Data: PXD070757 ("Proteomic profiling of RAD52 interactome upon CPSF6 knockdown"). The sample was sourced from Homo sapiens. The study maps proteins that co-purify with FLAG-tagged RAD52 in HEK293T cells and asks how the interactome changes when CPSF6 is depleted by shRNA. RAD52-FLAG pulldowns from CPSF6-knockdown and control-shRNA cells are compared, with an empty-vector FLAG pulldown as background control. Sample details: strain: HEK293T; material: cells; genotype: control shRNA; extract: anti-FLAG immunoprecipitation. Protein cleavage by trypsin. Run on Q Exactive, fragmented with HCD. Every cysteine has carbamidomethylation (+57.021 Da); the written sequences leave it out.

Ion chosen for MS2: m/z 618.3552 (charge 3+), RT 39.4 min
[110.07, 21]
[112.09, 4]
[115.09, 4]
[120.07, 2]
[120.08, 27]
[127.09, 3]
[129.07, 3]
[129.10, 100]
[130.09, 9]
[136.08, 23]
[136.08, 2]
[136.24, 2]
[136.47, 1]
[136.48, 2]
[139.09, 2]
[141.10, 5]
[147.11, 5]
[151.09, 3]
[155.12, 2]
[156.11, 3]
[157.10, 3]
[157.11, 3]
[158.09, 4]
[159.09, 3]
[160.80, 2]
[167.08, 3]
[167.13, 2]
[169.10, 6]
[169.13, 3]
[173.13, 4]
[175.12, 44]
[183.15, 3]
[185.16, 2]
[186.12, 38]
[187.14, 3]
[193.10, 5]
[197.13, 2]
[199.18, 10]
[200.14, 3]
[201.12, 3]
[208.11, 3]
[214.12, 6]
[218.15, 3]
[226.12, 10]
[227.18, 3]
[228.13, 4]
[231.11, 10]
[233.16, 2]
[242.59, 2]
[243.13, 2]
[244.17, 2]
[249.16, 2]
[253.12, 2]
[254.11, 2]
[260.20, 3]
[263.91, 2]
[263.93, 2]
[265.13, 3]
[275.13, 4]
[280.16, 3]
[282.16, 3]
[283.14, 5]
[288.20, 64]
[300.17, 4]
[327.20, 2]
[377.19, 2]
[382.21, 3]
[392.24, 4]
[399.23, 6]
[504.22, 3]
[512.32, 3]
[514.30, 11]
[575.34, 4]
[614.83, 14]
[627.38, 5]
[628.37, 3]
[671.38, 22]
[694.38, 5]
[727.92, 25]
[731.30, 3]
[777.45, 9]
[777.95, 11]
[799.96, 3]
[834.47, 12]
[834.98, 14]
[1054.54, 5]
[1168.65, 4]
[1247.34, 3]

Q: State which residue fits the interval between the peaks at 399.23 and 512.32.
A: The observed gap, 113.09, agrees with the residue mass of leucine or isoleucine (L/I), 113.08.

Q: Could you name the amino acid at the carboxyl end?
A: It is arginine (R).

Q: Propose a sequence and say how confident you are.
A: GKNVIISSAAERPLEIR (high, 99%)

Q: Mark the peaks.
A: 175.12 = y1 +R | 288.20 = y2 +I | 627.38 = y5 +PLE | 392.24 = y6^2+ +R | 614.83 = y11^2+ | 671.38 = y12^2+ +I | 727.92 = y13^2+ +I | 777.45 = y14^2+ +V | 834.47 = y15^2+ +N | 186.12 = b2 +GK | 300.17 = b3 +N | 399.23 = b4 +V | 512.32 = b5 +I | 157.11 = y1-H2O | 158.09 = y1-NH3 | 169.10 = b2-NH3 | 282.16 = b3-H2O | 283.14 = b3-NH3 | 382.21 = b4-NH3 | 327.20 = internal NVI | 112.09 = imm. R-NH3 | 777.95 = y14^2+ isotope | 834.98 = y15^2+ isotope

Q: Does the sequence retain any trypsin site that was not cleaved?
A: The missed-cleavage count is 1, with no cut after K2.

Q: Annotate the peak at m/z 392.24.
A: m/z 392.24 represents y6^2+, namely the last 6 residues (RPLEIR), charge 2+.

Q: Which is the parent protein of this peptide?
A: Ribonuclease P protein subunit p30 (RPP30, P78346), residues 182 to 198.